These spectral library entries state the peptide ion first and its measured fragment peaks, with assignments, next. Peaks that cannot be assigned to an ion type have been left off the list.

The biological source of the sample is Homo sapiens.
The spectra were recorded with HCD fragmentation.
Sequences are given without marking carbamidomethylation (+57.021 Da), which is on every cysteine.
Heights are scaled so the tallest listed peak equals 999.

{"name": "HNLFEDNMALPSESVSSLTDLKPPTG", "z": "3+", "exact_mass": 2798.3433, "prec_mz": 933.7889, "mzs": [102.06,104.05,110.07,120.08,157.13,167.08,185.09,185.13,201.12,215.14,274.14,296.12,314.14,371.19,401.17,499.29,512.26,612.37,727.40,756.33,828.45,870.37,1001.42,1072.45,1115.60,1157.54,1168.51,1185.54], "intensities": [46,100,86,150,46,42,62,113,53,54,137,104,82,999,73,226,41,71,66,45,124,106,91,298,85,69,68,608], "label": ["immonium E","immonium M","immonium H","immonium F","internal AL-28","internal PS-18","internal PS","internal AL","internal SL","internal LT","y3","internal PSE-18","internal PSE","y4","internal PSES","y5","b4","y6","y7","b6","y8","b7","b8","b9","y11","a10","b10-17","b10"]}
Match confidence: 99%

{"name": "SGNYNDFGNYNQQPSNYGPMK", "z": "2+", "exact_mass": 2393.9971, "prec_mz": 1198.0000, "mzs": [120.08,136.08,145.06,229.10,259.10,278.11,375.21,393.14,432.23,595.29,634.21,709.33,781.28,796.37,876.39,893.42,1004.45,1132.50,1263.58,1580.67,1597.70], "intensities": [40,67,35,33,51,42,79,50,342,238,61,70,36,79,58,999,131,74,137,52,64], "label": ["immonium F","immonium Y","b2","internal PM","b3","internal NY","y3","internal YND","y4","y5","b6-17","y6","b7-17","y7","y8-17","y8","y9-17","y10-17","y11","y14-17","y14"]}
Match confidence: 90%